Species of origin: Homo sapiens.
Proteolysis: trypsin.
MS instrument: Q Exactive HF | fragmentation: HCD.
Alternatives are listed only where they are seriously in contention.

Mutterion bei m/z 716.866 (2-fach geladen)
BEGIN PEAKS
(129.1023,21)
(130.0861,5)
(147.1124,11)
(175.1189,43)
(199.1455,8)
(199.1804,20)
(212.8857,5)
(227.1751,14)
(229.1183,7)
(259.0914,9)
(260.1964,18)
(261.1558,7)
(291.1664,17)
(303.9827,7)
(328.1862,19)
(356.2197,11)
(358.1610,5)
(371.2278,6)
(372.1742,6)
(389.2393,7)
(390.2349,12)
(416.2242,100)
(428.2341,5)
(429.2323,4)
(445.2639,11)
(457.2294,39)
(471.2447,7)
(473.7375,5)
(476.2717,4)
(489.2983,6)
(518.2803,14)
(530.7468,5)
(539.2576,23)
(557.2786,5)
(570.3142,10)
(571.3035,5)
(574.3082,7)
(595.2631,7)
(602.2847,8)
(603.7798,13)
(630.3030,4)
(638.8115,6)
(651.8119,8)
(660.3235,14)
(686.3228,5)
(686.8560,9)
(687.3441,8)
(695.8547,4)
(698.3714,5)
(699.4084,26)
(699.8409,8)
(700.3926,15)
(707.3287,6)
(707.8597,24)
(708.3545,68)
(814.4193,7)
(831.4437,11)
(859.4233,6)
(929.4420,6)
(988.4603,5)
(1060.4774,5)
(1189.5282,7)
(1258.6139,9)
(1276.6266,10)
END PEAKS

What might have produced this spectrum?
#1 ILEMDKEENRR (99%)

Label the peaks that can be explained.
y1 at 175.12 | a2 at 199.18 | b2 at 227.18 | internal EE at 259.09 | b3 at 356.22 | y6++ at 416.22 | y3-NH3 at 428.23 | y3 at 445.26 | y7++ at 473.74 | y8-NH3++ at 530.75 | y8++ at 539.26 | y4-NH3 at 557.28 | y4 at 574.31 | y9-NH3++ at 595.26 | b5 at 602.28 | y9++ at 603.78 | y10-NH3++ at 651.81 | y10++ at 660.32 | y5-NH3 at 686.32 | p-H2O++ at 707.86 | p-NH3++ at 708.35 | y6-NH3 at 814.42 | y6 at 831.44 | b7 at 859.42 | y7-NH3 at 929.44 | b8 at 988.46 | y8-NH3 at 1060.48 | y9-NH3 at 1189.53 | b10 at 1258.61

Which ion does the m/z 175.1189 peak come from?
The ion y1 gives the peak at m/z 175.1189; it corresponds to the last residue (R), charge 1+.